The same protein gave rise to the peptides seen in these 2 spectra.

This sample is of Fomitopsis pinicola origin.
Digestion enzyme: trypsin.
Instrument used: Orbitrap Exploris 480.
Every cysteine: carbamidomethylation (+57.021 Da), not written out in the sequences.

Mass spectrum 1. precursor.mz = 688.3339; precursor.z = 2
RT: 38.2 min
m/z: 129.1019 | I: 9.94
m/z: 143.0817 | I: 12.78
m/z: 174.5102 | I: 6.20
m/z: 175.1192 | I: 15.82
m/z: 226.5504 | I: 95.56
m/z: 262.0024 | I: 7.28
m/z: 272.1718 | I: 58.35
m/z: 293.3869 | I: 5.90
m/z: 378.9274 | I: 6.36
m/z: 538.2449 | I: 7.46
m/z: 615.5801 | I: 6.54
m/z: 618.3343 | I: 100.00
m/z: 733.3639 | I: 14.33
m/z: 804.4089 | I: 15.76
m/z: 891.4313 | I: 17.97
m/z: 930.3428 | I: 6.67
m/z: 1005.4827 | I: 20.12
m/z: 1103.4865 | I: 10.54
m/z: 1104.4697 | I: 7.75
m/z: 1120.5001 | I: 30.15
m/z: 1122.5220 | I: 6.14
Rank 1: AAIDNSADPAQFR
Assignment confidence: 99%
Labelled peaks: 143.0817 b2, 175.1192 y1, 618.3343 y5, 733.3639 y6, 804.4089 y7, 891.4313 y8, 1005.4827 y9, 1103.4865 y10-NH3, 1120.5001 y10

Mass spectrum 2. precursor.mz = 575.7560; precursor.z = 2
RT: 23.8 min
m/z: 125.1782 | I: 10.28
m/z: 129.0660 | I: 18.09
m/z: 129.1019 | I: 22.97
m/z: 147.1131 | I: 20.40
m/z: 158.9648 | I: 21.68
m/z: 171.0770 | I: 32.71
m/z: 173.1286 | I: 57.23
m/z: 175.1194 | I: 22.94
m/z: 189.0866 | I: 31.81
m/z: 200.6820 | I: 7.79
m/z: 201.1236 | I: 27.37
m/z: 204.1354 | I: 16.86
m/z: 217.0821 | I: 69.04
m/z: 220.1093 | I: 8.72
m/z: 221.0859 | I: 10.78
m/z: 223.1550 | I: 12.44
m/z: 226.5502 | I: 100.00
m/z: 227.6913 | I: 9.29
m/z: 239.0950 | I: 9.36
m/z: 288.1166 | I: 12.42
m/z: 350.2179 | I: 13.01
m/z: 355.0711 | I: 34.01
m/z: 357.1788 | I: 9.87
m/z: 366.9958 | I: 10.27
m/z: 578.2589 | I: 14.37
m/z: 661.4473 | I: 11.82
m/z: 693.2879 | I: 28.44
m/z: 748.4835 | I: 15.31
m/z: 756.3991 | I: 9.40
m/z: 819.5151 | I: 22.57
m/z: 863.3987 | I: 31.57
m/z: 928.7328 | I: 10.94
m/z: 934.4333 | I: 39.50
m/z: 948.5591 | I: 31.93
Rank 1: TDAGLDMNEGK
Assignment confidence: 99%
Labelled peaks: 129.1019 y1-H2O, 147.1131 y1, 189.0866 a2, 204.1354 y2, 217.0821 b2, 288.1166 b3, 357.1788 int(DAGL), 578.2589 y5, 693.2879 y6, 863.3987 y8, 934.4333 y9

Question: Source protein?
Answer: CCT-beta (FOMPIDRAFT_1169112, S8EZH2, Fomitopsis schrenkii).

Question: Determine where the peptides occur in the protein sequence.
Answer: AAIDNSADPAQFR (137-149), TDAGLDMNEGK (467-477).

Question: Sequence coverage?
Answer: 24 of 524 amino acid residues (5%).